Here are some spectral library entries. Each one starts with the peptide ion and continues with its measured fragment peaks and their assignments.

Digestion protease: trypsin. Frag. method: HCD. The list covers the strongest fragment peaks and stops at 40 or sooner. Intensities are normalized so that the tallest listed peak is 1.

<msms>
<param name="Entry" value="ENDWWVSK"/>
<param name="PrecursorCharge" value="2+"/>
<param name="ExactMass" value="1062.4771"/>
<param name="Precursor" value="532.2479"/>
<Mz>74.061 84.045 84.082 86.097 87.056 88.040 101.072 102.056 110.072 120.081 129.103 130.065 130.087 136.076 147.113 159.092 167.056 172.071 173.128 175.016 175.119 181.061 187.144 201.124 215.139 216.134 225.043 226.083 234.145 239.096 258.161 302.114 333.214 482.167 499.194 519.293 527.188 551.266 582.310 820.404</Mz>
<int>0.099 0.399 0.322 1.000 0.077 0.076 0.093 0.254 0.135 0.283 0.321 0.091 0.190 0.247 0.351 0.499 0.063 0.077 0.067 0.058 0.183 0.067 0.094 0.060 0.059 0.094 0.073 0.144 0.556 0.122 0.068 0.084 0.241 0.140 0.121 0.212 0.061 0.068 0.084 0.074</int>
<ion>"" "immonium E-H2O" "immonium K-NH3" "" "immonium N" "immonium D" "" "a1" "" "" "y1-H2O" "" "y1-NH3" "" "y1" "immonium W" "" "" "" "" "" "" "" "" "" "y2-H2O" "" "b2-H2O" "y2" "" "" "" "y3" "" "" "y4" "b4-H2O" "" "" "y6"</ion>
</msms>
Confidence: 99%

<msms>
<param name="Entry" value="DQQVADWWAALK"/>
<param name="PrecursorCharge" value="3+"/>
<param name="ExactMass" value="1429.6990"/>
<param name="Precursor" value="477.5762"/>
<Mz>101.072 110.072 120.081 129.066 129.103 130.066 130.087 132.081 133.061 136.076 147.113 157.134 159.092 170.060 175.119 187.087 187.144 200.140 227.067 239.095 240.098 244.093 258.124 260.197 261.120 271.123 274.119 280.111 286.166 329.162 331.235 355.123 372.152 402.272 444.925 471.221 576.367 588.351 633.883 774.430</Mz>
<int>0.103 0.073 0.135 0.043 0.167 0.236 0.130 0.111 0.157 0.050 0.260 0.049 1.000 0.077 0.065 0.064 0.075 0.049 0.062 0.047 0.059 0.205 0.071 0.155 0.051 0.055 0.051 0.050 0.070 0.124 0.130 0.054 0.224 0.322 0.060 0.095 0.055 0.178 0.052 0.048</int>
<ion>"immonium Q" "" "" "" "y1-H2O" "" "y1-NH3" "" "" "" "y1" "" "immonium W" "" "" "" "" "" "b2-NH3" "" "" "b2" "int(WA)" "y2" "" "" "" "" "y5-NH3^2+" "int(WAA)" "y3" "b3-NH3" "b3" "y4" "" "b4" "" "y5" "" "y6"</ion>
</msms>
Confidence: 99%

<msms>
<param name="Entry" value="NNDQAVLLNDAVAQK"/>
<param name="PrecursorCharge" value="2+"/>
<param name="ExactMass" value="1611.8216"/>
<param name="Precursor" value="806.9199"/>
<Mz>136.076 147.113 175.119 184.072 185.092 212.067 216.098 229.094 244.093 258.145 327.093 330.145 344.120 346.209 348.155 361.145 400.185 445.276 447.223 455.154 472.180 475.228 509.162 516.315 526.185 543.216 647.272 734.310 745.386 858.469 881.377 952.410 971.555 1051.485 1070.618 1141.661 1142.682 1214.571 1301.583 1398.622</Mz>
<int>0.314 0.210 0.365 0.257 0.367 0.219 0.363 0.602 0.260 0.217 0.277 0.360 0.482 0.728 0.410 0.231 0.170 0.255 0.200 0.192 0.209 0.373 0.240 0.297 0.312 0.335 0.242 0.366 0.511 0.567 0.557 0.896 1.000 0.476 0.577 0.334 0.307 0.248 0.186 0.238</int>
<ion>"" "y1" "" "" "" "b2-NH3" "int(DQ-CO)" "b2" "int(DQ)" "y2-NH3" "b3-NH3" "" "b3" "y3" "" "" "int(NDAV)" "y4" "" "b4-NH3" "b4" "" "" "y5" "b5-NH3" "b5" "" "" "y7" "y8" "" "" "y9" "" "y10" "y11" "" "" "" ""</ion>
</msms>
Confidence: 99%